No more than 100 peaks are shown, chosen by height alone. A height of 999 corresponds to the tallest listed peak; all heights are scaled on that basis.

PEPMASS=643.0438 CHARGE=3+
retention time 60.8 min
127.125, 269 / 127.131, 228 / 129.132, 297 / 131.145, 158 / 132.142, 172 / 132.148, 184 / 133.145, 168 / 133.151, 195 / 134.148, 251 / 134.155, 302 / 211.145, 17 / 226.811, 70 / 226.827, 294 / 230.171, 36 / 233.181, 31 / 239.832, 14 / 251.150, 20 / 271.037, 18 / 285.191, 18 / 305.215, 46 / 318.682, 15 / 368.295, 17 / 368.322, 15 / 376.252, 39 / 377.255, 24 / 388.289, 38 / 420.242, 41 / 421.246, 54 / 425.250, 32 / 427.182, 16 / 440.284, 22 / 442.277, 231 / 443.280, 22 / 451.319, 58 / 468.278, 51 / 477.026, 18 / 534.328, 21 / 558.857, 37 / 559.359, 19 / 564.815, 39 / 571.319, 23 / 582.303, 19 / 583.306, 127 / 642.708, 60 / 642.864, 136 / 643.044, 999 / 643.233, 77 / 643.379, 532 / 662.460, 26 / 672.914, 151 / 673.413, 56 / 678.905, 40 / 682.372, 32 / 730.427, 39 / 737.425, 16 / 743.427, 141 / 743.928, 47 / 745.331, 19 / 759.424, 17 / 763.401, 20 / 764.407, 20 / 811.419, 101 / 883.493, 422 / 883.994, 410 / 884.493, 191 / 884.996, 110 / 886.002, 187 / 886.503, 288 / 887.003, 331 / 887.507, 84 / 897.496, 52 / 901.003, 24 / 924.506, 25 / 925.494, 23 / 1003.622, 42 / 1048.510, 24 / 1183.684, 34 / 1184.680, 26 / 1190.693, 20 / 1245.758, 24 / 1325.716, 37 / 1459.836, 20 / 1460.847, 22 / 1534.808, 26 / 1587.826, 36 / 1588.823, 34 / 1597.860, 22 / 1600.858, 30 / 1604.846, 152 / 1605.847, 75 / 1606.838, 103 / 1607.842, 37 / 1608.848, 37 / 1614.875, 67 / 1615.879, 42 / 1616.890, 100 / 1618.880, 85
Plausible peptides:
1. [+304.2071]-YDVEIK[+304.2071]EPIGR (prob. 99%)
Mods: a TMTpro tag on the N-terminus and a TMTpro tag on K6
Chemical formula: C75[13C]14H145N17[15N]4O25
Monoisotopic mass: 1926.1072 Da
Error: +1.3 ppm
Explained intensity: 54%
Bond coverage: 7 of 10
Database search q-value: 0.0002
From protein: Uncharacterized protein (Bd3693, Q6MH64)
Location: 122-132
Measured neutral mass: 1926.110 Da
Order taken from the database: P8-R11
Assigned peaks: [(127.125, "reporter ion"), (127.131, "reporter ion"), (129.132, "reporter ion"), (131.145, "reporter ion"), (132.142, "reporter ion"), (132.148, "reporter ion"), (133.145, "reporter ion"), (133.151, "reporter ion"), (134.148, "reporter ion"), (134.155, "reporter ion"), (305.215, "intact tag"), (425.250, "y4-17"), (440.284, "a1"), (442.277, "y4"), (443.280, "y4 iso1"), (468.278, "b1"), (558.857, "y7^2"), (559.359, "y7^2 iso1"), (571.319, "y5"), (583.306, "b2"), (643.044, "precursor^3"), (643.379, "precursor^3 iso1"), (672.914, "y9^2"), (673.413, "y9^2 iso1"), (678.905, "b6^2"), (682.372, "b3"), (730.427, "y10^2"), (743.427, "b7^2"), (743.928, "b7^2 iso1"), (811.419, "b4"), (924.506, "b5"), (1003.622, "y6"), (1245.758, "y8"), (1459.836, "y10"), (1460.847, "y10 iso1")]

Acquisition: Origin (species): Bdellovibrio bacteriovorus HD100. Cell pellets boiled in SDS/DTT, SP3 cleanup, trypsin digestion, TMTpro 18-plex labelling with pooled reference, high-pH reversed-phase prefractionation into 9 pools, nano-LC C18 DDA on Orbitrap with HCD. Sample conditions: strain: HD100 and K-12 MG1655; material: cell pellet; genotype: wild type; medium: Ca/HEPES buffer. The protease used was trypsin. Instrument: Orbitrap Fusion Lumos.